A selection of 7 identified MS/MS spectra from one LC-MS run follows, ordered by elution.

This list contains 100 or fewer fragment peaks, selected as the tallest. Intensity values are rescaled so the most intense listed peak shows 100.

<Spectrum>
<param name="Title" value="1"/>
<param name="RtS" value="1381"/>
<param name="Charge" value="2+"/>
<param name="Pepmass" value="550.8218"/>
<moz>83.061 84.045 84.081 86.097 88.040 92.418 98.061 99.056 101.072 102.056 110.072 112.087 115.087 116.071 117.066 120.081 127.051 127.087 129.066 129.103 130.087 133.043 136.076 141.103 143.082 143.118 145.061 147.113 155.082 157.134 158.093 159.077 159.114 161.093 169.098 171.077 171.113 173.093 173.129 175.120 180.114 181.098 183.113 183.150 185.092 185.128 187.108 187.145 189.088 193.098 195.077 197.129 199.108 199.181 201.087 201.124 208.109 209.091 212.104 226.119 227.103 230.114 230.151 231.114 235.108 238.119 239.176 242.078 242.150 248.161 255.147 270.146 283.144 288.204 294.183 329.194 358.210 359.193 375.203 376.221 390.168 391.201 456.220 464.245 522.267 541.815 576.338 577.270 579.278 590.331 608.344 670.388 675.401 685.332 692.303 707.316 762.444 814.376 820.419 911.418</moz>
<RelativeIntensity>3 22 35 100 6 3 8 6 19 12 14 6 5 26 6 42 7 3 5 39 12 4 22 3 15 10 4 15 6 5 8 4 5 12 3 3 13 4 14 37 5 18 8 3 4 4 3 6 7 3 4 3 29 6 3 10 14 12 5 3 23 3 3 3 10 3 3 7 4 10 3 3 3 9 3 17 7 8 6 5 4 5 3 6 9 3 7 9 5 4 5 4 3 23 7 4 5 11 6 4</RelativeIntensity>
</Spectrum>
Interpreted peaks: immonium Q-17 = 84.045; immonium K-17 = 84.081; immonium L/I = 86.097; a1 = 101.072; y1-18 = 129.103; y1-17 = 130.087; y1 = 147.113; b2-18 = 208.109; b2-17 = 209.091; b2 = 226.119; y2-18 = 230.151; y2 = 248.161; y3-18 = 358.210; y3-17 = 359.193; y3 = 376.221; parent-18^2+ = 541.815; y5 = 576.338; b6-18 = 608.344; y6 = 675.401; y7 = 762.444
Top hit: QPLSVTVQTK
Confidence in the match: confident
Error: +4.8 ppm
Protein match: Complement C3 (C3, P12387)
Location: 416-425
Protein's organism: Cavia porcellus

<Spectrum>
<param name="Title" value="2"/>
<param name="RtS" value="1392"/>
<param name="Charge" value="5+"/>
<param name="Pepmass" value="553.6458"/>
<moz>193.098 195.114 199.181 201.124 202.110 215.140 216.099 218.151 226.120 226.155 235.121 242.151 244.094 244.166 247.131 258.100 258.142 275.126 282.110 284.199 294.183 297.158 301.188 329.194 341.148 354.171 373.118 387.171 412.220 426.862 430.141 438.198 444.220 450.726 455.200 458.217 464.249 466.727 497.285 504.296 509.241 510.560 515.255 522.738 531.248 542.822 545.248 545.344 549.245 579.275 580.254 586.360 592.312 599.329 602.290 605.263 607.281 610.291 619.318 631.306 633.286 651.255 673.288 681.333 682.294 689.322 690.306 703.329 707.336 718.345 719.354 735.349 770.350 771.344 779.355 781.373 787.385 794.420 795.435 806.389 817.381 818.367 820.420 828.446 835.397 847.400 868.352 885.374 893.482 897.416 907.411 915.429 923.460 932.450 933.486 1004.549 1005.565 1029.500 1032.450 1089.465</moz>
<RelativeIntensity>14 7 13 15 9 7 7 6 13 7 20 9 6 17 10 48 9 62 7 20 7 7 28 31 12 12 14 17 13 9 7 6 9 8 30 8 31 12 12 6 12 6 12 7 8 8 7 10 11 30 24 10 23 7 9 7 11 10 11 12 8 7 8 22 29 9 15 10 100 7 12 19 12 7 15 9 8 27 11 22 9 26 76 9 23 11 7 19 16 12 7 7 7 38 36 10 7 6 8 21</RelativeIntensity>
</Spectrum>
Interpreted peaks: y2-18 = 226.155; y2 = 244.166; a2 = 247.131; b2 = 275.126; y3 = 301.188; int PQD = 341.148; y6^2+ = 354.171; int PC[Carbamidomethyl]D = 373.118; b10^3+ = 387.171; y4-17 = 412.220; int GPC[Carbamidomethyl]D = 430.141; int DPPQ = 438.198; b12^3+ = 455.200; y8-17^2+ = 458.217; y8^2+ = 466.727; b4 = 509.241; y9^2+ = 515.255; b9^2+ = 522.738; b10^2+ = 580.254; y5 = 592.312; int PHGHGF = 633.286; b12-18^2+ = 673.288; b12^2+ = 682.294; y6-18 = 689.322; y6-17 = 690.306; y6 = 707.336; y7-18 = 817.381; y7-17 = 818.367; y7 = 835.397; b15^2+ = 868.352; b8 = 907.411; y8-17 = 915.429; y8 = 932.450; y9 = 1029.500
Top hit: HHPHGHGFHDFGPC[Carbamidomethyl]DPPQDYQGPK
Confidence in the match: confident
Error: +5.1 ppm
Protein match: Histidine-rich glycoprotein (HRG, H0W2U2)
Location: 345-368
Protein's organism: Cavia porcellus

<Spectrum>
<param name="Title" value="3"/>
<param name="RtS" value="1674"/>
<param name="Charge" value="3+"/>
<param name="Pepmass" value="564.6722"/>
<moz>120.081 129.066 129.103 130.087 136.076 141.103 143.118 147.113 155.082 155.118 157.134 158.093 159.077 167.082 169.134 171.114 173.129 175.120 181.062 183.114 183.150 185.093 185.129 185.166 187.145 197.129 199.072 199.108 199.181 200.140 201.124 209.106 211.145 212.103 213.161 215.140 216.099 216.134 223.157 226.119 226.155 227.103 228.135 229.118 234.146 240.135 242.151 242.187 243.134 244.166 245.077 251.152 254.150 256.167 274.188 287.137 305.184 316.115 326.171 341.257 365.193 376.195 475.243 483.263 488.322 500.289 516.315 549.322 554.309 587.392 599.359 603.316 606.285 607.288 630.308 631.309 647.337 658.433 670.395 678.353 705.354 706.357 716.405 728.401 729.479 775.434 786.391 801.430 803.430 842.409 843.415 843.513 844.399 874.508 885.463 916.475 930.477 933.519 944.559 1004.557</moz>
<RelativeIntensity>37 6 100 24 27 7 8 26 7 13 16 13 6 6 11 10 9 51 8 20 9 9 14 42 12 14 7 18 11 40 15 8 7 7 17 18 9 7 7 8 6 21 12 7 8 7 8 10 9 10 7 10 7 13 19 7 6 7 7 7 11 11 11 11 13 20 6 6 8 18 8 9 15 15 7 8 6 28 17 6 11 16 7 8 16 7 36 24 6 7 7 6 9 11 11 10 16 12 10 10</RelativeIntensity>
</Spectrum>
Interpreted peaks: y1-18 = 129.103; y1-17 = 130.087; y1 = 147.113; a2 = 200.140; y2-18 = 216.134; b2 = 228.135; y2 = 234.146; y3 = 305.184; y10-17^2+ = 554.309; y6-17 = 630.308; y6 = 647.337; y7 = 775.434; y8 = 874.508
Top hit: NLLLNHIVKDQVASK
Confidence in the match: fairly confident
Error: +12.8 ppm
Protein match: Transforming growth factor-beta-induced protein ig-h3 (TGFBI, H0V5Z2)
Location: 433-447
Protein's organism: Cavia porcellus
Likely co-fragmented peptide: LATNAAVTVLR (2+, m/z 564.85): y1 = 175.120; b2 = 185.129; y4 = 488.322; y5 = 587.392; y8 = 843.513; y9 = 944.559

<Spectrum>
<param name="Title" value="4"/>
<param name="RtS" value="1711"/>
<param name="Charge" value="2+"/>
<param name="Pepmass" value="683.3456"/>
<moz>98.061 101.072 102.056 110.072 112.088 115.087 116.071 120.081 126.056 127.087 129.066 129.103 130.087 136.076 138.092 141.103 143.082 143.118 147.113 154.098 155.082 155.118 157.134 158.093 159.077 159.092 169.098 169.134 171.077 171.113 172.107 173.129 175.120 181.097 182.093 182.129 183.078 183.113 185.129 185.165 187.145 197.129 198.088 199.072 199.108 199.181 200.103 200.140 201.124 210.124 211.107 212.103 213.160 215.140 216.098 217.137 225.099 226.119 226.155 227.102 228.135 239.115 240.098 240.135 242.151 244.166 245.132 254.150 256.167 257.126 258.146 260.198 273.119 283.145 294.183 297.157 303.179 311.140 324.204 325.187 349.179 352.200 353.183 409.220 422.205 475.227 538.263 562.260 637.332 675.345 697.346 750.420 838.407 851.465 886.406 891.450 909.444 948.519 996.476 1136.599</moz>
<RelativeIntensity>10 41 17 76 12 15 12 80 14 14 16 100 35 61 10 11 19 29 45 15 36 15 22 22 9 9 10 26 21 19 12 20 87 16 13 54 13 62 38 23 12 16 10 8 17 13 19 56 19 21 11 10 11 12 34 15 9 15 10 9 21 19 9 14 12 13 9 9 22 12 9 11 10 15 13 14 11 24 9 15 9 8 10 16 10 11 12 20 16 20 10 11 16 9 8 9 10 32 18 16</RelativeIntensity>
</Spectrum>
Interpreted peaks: a1 = 101.072; immonium E = 102.056; immonium R-17 = 112.088; immonium Y = 136.076; y1-17 = 158.093; a2 = 172.107; y1 = 175.120; b2-18 = 182.093; b2-17 = 183.078; b2 = 200.103; b3-18 = 239.115; b3-17 = 240.098; int GLS-18 = 240.135; int AGL = 242.151; b3 = 257.126; int GLS = 258.146; b4-18 = 352.200; b4-17 = 353.183; y4 = 475.227; y5 = 562.260; y6 = 675.345; y7 = 838.407; y8 = 909.444; y9 = 996.476
Top hit: QAGLSAYLSGNER
Confidence in the match: confident
Error: +6.0 ppm
Protein match: Transforming growth factor-beta-induced protein ig-h3 (TGFBI, H0V5Z2)
Location: 397-409
Protein's organism: Cavia porcellus

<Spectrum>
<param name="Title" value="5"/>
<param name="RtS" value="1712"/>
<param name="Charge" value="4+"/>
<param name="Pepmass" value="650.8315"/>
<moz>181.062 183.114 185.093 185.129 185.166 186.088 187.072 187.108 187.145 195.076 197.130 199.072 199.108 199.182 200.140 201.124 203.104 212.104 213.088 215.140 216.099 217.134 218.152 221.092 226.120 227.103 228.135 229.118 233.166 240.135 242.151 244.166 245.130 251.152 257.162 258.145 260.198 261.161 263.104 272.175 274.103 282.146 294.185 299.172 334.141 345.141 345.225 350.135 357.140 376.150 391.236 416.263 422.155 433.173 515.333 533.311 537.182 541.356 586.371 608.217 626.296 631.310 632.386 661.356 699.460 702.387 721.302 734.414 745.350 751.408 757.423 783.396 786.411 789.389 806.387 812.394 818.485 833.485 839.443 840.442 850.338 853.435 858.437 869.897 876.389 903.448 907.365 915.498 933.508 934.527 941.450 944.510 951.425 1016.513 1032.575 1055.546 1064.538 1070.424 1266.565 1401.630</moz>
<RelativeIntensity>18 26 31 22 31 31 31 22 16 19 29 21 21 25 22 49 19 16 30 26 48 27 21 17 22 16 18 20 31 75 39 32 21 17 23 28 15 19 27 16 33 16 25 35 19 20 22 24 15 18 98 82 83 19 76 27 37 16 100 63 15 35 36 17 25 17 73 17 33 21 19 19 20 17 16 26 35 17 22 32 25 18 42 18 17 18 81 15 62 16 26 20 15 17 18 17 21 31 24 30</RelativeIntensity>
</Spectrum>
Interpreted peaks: b2-17 = 199.072; b2 = 216.099; y2-17 = 257.162; b3 = 345.141; y3 = 345.225; y4 = 416.263; y5 = 515.333; y6 = 586.371; y7 = 699.460; b16^2+ = 869.897; b17^2+ = 951.425; y20^2+ = 1064.538
Top hit: SQEKPGSDC[Carbamidomethyl]VNRPPEGYLAVAAVR
Confidence in the match: fairly confident
Error: +6.0 ppm
Protein match: Lactotransferrin (LTF, H0VHZ5)
Location: 438-461
Protein's organism: Cavia porcellus

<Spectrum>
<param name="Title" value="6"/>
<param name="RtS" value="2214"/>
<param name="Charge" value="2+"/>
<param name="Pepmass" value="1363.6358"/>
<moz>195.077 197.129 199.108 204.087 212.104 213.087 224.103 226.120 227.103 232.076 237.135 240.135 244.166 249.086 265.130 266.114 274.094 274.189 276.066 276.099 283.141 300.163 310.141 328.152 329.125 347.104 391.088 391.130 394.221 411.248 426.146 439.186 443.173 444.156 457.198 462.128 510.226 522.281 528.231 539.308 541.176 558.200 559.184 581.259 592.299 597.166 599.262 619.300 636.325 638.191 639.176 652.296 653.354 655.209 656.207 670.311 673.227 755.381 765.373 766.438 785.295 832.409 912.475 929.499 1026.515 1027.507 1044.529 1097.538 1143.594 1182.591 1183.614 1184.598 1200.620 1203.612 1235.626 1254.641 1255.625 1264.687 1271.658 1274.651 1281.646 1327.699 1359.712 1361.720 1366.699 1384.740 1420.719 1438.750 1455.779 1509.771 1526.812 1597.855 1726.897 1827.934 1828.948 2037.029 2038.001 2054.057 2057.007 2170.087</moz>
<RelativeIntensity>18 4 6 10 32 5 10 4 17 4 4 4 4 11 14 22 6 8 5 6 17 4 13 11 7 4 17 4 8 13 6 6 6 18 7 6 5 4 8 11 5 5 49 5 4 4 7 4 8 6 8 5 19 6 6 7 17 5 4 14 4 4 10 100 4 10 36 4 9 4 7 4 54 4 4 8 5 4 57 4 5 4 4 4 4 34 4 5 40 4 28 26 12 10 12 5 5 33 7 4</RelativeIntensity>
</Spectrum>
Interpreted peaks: b2-17 = 195.077; int PE-28 = 199.108; b2 = 212.104; int DP = 213.087; int PE = 227.103; int AC[Carbamidomethyl] = 232.076; int HV = 237.135; b3-18 = 265.130; b3-17 = 266.114; y2 = 274.189; int C[Carbamidomethyl]D = 276.066; b3 = 283.141; int PET-18 = 310.141; int PET = 328.152; int AC[Carbamidomethyl]D = 347.104; y3-17 = 394.221; y3 = 411.248; b4-17 = 426.146; b4 = 443.173; int PAC[Carbamidomethyl]D = 444.156; int PETE = 457.198; int AC[Carbamidomethyl]DD = 462.128; y4-17 = 522.281; int PETEA = 528.231; y4 = 539.308; b5-17 = 541.176; b5 = 558.200; int PAC[Carbamidomethyl]DD = 559.184; y5-17 = 636.325; y5 = 653.354; b6-17 = 656.207; b6 = 673.227; y6 = 766.438; y7-17 = 912.475; y7 = 929.499; y8-18 = 1026.515; y8 = 1044.529; y9 = 1143.594; y10 = 1200.620; y11-17 = 1254.641; y11 = 1271.658; y12 = 1384.740; y13-17 = 1438.750; y13 = 1455.779; y14 = 1526.812; y15 = 1597.855; y16 = 1726.897; y17 = 1827.934; y17 M+1 = 1828.948; y19-17 = 2037.029; y19 = 2054.057
Top hit: NPAC[Carbamidomethyl]DDPETEAAALAGVDYLNQHVR
Confidence in the match: confident
Error: +6.2 ppm
Protein match: Alpha-2-HS-glycoprotein (AHSG, O70159)
Location: 29-53
Protein's organism: Cavia porcellus

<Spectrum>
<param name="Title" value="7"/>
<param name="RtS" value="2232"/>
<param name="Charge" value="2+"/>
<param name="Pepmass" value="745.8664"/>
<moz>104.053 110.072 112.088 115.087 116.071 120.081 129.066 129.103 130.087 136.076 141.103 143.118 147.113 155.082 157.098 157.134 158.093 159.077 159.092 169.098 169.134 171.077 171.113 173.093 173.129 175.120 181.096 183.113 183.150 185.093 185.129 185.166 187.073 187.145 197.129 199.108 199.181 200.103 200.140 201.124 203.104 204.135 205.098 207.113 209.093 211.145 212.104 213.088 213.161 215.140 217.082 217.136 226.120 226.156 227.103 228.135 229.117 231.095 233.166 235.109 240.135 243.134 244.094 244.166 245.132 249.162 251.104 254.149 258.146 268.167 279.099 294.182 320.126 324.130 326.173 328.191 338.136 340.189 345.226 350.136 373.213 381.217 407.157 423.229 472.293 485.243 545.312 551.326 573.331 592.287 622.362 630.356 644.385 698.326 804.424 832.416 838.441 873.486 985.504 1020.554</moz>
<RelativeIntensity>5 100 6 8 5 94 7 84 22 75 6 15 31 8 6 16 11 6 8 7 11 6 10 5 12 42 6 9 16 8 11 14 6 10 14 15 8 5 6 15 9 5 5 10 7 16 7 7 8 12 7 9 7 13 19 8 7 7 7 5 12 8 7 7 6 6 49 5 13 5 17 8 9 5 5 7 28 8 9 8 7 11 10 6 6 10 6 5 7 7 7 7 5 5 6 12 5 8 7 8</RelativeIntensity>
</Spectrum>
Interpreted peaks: immonium F = 120.081; y1-18 = 129.103; y1-17 = 130.087; immonium Y = 136.076; y1 = 147.113; int AGV = 228.135; int GLS-18 = 240.135; int DAG = 244.094; a2 = 251.104; int GLS = 258.146; b2 = 279.099; y2 = 294.182; b3 = 350.136; y3 = 381.217; b4 = 407.157; y5 = 551.326; y6 = 622.362; y8 = 838.441; y9 = 985.504
Top hit: DYAGVFTDAGLSFK
Confidence in the match: confident
Error: +6.3 ppm
Protein match: Complement C3 (C3, P12387)
Location: 637-650
Protein's organism: Cavia porcellus

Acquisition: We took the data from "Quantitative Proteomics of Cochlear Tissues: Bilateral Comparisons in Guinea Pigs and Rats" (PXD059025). Species in the dataset: Rattus norvegicus and Cavia porcellus. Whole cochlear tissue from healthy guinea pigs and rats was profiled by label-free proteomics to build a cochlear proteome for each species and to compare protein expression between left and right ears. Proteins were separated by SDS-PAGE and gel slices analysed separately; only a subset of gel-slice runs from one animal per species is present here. Sample conditions: run type: fraction series; material: cochlea (whole tissue); health: healthy; extract: SDS-PAGE in-gel trypsin digest; fraction: gel slice 4. The proteins had been digested by trypsin. Mass spectrometer Q Exactive, fragmentation HCD.